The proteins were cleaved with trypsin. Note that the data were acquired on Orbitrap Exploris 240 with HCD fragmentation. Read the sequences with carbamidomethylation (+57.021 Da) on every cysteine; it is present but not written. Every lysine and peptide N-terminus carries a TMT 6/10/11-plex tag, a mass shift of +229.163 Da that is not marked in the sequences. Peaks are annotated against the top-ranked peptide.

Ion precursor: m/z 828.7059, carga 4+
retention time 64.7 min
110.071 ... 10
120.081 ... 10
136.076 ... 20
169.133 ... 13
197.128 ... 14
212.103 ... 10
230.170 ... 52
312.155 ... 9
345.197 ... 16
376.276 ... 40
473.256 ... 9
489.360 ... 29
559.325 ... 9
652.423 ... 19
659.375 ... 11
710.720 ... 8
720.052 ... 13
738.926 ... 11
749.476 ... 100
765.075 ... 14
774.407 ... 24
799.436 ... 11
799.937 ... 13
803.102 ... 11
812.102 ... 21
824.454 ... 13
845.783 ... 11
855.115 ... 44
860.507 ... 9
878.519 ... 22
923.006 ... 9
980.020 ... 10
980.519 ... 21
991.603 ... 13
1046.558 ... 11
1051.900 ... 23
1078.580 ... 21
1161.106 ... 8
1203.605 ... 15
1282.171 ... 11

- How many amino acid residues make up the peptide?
  It has 18 residues.

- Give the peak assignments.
  120.081: Imm-F
136.076: Imm-Y
230.170: whole tag
345.197: b1
376.276: y1
473.256: b2
489.360: y2
559.325: b5(2+)
652.423: y3
720.052: b11(3+)
749.476: y4
774.407: b12(3+)
812.102: b13(3+)
824.454: parent-NH3(4+)
855.115: b14(3+)
860.507: y5-H2O
878.519: y5
991.603: y6
1161.106: b12(2+)
1282.171: b14(2+)

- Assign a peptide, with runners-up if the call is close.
  DQWTKYEEDKFYLEPYLK, probability 0.99